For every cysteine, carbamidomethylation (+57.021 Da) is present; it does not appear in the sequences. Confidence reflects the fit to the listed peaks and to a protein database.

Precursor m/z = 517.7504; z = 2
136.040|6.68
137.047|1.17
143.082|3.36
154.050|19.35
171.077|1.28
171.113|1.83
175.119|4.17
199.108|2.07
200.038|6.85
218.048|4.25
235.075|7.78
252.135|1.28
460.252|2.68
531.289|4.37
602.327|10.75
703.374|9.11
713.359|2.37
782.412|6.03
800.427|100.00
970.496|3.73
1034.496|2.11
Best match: SM[Oxidation]PTAAAVDR
Posterior probability: 0.99
Modifications: oxidation on M2 | Chemical formula: C41H71N13O16S | Monoisotopic mass: 1033.4862 Da | Share of listed intensity explained: 77% | Backbone bonds with an ion: 6 of 9 | Stretches of unproven order: S1-M2, A7-D9
Peak labels:
m/z 175.12: y1
m/z 460.25: y4
m/z 531.29: y5
m/z 602.33: y6
m/z 703.37: y7
m/z 800.43: y8
m/z 235.08: b2
m/z 782.41: y8-H2O
m/z 171.08: b2-CH4SO
m/z 1034.50: parent
m/z 143.08: internal-AA
m/z 171.11: internal-AV
m/z 199.11: internal-PT

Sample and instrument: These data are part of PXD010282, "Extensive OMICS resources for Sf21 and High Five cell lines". The study's record names Spodoptera frugiperda and Trichoplusia ni. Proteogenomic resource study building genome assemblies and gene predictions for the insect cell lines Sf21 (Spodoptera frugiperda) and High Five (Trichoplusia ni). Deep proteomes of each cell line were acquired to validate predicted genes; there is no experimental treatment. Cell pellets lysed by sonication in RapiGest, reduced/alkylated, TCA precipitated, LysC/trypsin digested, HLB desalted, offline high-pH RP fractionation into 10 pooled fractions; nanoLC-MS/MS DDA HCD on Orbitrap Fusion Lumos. Experimental condition: strain: High Five; material: cells; extract: tryptic peptides, high pH reversed-phase prefractionated; method: MaxQuant Andromeda peak list, HCD FTMS. The digesting enzyme was trypsin. Fragment peaks have been charge-reduced to 1+ wherever their charge could be determined.